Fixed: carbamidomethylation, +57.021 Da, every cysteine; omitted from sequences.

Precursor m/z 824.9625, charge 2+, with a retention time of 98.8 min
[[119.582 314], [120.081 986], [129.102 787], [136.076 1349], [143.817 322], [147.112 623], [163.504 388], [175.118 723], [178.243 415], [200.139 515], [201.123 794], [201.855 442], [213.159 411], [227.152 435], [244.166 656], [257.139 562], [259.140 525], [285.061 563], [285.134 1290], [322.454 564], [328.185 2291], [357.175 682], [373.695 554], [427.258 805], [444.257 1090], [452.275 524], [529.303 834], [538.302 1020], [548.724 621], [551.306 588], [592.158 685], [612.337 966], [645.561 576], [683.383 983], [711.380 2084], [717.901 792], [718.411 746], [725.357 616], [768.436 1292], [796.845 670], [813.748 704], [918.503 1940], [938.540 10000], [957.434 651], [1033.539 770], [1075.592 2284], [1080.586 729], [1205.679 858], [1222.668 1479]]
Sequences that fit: {"VDLVFHPNIGLPATR": 0.99}
Modified residues: none | Elemental formula: C76H121N21O20 | Precursor mass error: +0.5 ppm | Intensity explained: 57% | Cleavages seen: 7 of 14 | From protein: Alpha-2-macroglobulin-P (A2m, Q6GQT1) | Stretches of unproven order: V1-D2, P7-L11, P12-T14
Peak assignments:
* 175.118 = y1
* 444.257 = y4
* 938.540 = y9
* 1075.592 = y10
* 538.302 = y10++
* 1222.668 = y11
* 717.901 = y13++
* 328.185 = b3
* 427.258 = b4
* 711.380 = b6
* 1205.679 = b11
* 259.140 = y2-NH3
* 529.303 = y10-H2O++
* 683.383 = a6
* 213.159 = internal-LV
* 257.139 = internal-FH-CO
* 285.134 = internal-FH
* 120.081 = imm. F

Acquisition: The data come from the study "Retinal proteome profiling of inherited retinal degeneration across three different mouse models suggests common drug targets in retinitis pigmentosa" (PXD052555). Sample: Mus musculus. Sample details: material: retina; genotype: Pde6b rd10 homozygous; health: retinitis pigmentosa model; time: postnatal day 38; setting: dark rearing to postnatal day 28, then cyclic light rearing for 9 days; sex: male. Digested with trypsin. Fragment spectra were generated by HCD and measured on Q Exactive.